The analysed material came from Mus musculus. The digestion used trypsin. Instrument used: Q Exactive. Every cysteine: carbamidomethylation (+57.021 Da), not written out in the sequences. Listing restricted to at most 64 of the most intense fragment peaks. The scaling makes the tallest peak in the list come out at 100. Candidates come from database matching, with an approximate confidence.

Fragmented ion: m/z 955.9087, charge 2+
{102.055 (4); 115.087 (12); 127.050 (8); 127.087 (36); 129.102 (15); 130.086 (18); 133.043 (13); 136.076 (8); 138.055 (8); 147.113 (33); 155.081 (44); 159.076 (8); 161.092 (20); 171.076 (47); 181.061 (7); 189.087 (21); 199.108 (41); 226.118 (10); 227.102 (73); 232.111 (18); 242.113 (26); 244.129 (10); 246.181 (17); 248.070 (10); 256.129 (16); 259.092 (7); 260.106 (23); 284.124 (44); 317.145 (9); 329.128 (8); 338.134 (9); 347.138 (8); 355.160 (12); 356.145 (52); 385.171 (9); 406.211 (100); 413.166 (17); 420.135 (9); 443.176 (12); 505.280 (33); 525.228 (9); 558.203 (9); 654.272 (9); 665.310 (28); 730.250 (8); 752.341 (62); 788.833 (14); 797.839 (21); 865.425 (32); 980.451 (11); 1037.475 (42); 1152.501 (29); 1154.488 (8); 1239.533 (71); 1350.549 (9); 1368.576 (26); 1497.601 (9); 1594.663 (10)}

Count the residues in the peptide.
It contains 18 residues.

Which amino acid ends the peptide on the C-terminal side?
Lysine, i.e. K.

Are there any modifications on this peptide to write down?
Negative.

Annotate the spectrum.
102.055 (imm(E)), 127.087 (int. GP-CO), 129.102 (y(1)-H2O), 130.086 (y(1)-NH3), 133.043 (imm(C(cam))), 147.113 (y(1)), 155.081 (int. GP), 159.076 (int. SA), 161.092 (a(2)), 171.076 (b(2)-H2O), 189.087 (b(2)), 199.108 (int. PE-CO), 226.118 (int. AGP), 227.102 (int. PE), 232.111 (int. CV-CO), 242.113 (b(3)-H2O), 246.181 (y(2)), 248.070 (int. SC), 259.092 (int. EE), 260.106 (int. CV), 284.124 (int. GPE), 317.145 (b(4)), 329.128 (int. SCV-H2O), 338.134 (int. PEE-H2O), 347.138 (int. SCV), 355.160 (int. AGPE), 356.145 (int. PEE), 406.211 (y(3)), 413.166 (int. GPEE), 420.135 (int. CVC), 443.176 (int. PEES), 505.280 (y(4)), 525.228 (b(6)-H2O), 558.203 (int. PEESD), 654.272 (b(7)-H2O), 665.310 (y(5)), 752.341 (y(6)), 788.833 (y(14)-H2O++), 797.839 (y(14)++), 865.425 (y(7)), 980.451 (y(8)), 1037.475 (y(9)), 1152.501 (y(10)), 1239.533 (y(11)), 1368.576 (y(12)), 1594.663 (y(14))

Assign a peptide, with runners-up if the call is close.
- TSAGPEESDGDLSCVCVK, 99%